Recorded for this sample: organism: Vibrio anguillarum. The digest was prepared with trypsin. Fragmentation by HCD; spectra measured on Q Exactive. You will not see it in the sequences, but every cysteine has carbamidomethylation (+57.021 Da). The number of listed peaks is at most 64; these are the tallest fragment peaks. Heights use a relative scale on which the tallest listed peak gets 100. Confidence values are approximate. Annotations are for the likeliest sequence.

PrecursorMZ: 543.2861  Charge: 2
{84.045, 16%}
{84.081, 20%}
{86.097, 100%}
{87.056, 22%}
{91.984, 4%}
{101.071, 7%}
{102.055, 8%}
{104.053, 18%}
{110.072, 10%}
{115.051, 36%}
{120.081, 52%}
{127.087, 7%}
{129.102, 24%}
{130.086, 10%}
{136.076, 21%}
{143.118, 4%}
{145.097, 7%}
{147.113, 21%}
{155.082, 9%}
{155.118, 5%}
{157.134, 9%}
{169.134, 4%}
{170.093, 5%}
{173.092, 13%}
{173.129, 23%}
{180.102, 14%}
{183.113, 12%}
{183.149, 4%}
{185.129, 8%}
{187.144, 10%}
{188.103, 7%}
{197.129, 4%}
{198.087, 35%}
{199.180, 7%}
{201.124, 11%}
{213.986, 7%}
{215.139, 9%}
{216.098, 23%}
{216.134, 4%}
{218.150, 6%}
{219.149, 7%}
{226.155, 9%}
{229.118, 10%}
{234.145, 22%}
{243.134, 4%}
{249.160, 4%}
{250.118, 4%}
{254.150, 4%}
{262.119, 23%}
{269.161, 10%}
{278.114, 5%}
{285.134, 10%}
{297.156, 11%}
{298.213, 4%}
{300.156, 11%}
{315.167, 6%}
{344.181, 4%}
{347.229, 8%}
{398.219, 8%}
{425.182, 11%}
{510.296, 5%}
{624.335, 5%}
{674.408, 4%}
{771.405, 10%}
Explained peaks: y(1) at 147.113, y(2) at 234.145, y(3) at 347.229, y(4) at 510.296, y(5) at 624.335, y(6) at 771.405, b(1) at 115.051, b(2) at 216.098, b(3) at 315.167, y(1)-H2O at 129.102, y(1)-NH3 at 130.086, y(2)-H2O at 216.134, b(2)-H2O at 198.087, b(3)-H2O at 297.156, a(1) at 87.056, a(2) at 188.103, internal TV-CO at 173.129, internal TV-H2O at 183.113, internal TV at 201.124, internal NY-CO at 250.118, internal FN at 262.119, internal NY at 278.114, internal FNY at 425.182, imm K-NH3 at 84.081, imm L/I at 86.097, imm F at 120.081, imm Y at 136.076
Proposed sequence: (carb)-ATVFNYLSK
Match confidence: probable, 85%
Runners-up: something unlisted (outside chance, 15%)
PTMs: carbamylation on the N-terminus | Precursor mass error: +2.2 ppm | Explained intensity: 65% | Neutral mass: 1084.558 Da